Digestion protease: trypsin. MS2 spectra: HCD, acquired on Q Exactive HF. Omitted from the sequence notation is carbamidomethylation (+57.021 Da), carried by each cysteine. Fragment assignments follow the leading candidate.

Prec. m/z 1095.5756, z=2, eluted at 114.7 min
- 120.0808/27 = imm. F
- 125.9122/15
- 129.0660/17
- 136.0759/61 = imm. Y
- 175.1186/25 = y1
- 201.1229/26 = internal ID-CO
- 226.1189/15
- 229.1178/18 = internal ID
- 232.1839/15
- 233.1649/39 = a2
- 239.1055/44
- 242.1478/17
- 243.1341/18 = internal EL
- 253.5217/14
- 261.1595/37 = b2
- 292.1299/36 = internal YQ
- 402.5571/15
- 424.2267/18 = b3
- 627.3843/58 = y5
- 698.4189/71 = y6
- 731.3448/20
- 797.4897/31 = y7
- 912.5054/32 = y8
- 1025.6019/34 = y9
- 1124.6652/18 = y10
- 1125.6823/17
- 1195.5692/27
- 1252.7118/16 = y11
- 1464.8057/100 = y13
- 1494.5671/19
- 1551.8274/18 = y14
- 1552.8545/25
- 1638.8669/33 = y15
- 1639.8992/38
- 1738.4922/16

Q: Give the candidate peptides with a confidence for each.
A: FLYQSSPDQVIDVAPELLR
Certainty: 99%

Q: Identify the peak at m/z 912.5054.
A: Ion y8 is the peak at m/z 912.5054: the last 8 residues (DVAPELLR), charge 1+.

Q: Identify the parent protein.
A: Importin-4 (IPO4, Q8TEX9), residues 1007 to 1025.

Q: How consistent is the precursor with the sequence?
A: Theory gives m/z 1095.5757; the error is then -0.1 ppm.